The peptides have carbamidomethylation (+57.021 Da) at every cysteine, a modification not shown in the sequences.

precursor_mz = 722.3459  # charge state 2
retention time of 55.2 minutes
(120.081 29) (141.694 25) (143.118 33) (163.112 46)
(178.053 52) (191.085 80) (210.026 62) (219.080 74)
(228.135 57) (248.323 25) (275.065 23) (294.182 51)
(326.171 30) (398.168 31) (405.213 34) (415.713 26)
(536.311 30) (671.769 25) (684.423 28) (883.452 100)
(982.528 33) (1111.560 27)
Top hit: M[+15.9949]ANEVAEFLEFK
Chance of being right: 0.99
Matched intensity: 53% | Backbone bonds with an ion: 6 of 11 | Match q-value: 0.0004 | Measured neutral mass: 1442.677 Da | Stretches of unproven order: M1-A2, A6-F8, L9-E10, F11-K12
Fragment matches:
mz,ion
120.081,imm. F
191.085,a2
219.080,b2
294.182,y2
398.168,b4-CH4SO
405.213,y3-H2O
536.311,y4
883.452,y7
982.528,y8
1111.560,y9

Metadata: Peptides were produced with trypsin as the protease. The spectra come from Q Exactive, and fragmentation was by HCD.